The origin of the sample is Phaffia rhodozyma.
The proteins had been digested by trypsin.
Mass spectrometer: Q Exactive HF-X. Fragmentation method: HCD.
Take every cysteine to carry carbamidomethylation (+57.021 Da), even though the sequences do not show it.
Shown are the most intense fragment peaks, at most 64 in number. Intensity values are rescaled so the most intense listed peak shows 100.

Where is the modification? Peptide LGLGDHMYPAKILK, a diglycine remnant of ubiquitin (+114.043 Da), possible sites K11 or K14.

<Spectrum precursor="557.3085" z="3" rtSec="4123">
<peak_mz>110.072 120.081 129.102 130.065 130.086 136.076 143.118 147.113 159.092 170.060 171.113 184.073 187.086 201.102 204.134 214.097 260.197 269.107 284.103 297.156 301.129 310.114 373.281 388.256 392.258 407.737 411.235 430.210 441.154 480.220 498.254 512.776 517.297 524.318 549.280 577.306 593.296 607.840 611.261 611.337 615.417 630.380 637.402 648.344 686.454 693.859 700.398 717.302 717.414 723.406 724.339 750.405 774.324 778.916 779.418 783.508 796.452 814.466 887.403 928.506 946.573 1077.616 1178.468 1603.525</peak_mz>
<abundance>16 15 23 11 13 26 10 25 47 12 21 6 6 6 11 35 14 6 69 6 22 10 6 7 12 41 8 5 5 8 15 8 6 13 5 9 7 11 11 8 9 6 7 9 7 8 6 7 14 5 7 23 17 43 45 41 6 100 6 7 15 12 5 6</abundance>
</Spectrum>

The modification is assigned to K11: LGLGDHMYPAK[GG]ILK. The fragment evidence, y1 at 147.113, y2 at 260.197 and y3 at 373.281, agrees with K11 but not with K14.

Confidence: secure
Fragment ions: immonium H = 110.072; y1-H2O = 129.102; y1-NH3 = 130.086; immonium Y = 136.076; a2 = 143.118; y1 = 147.113; b2 = 171.113; y2 = 260.197; b6^2 = 297.156; int(GDH) = 310.114; y3 = 373.281; y6^2 = 392.258; int(PAK[GG]) = 411.235; int(GDHM) = 441.154; int(PAK[GG]I) = 524.318; y9^2 = 607.840; y4 = 615.417; int(PAK[GG]IL) = 637.402; y5 = 686.454; y11^2 = 693.859; b7 = 724.339; y12^2 = 750.405; y13^2 = 778.916; y13^2 isotope = 779.418; y6 = 783.508; b8 = 887.403; y7 = 946.573; y8 = 1077.616
Further peaks fit a co-eluting peptide: WNPSLEAIGK (2+), giving y2 = 204.134; b2 = 301.129; y4 = 388.256; y5 = 517.297; y6 = 630.380; y7 = 717.414; y8 = 814.466; y9 = 928.506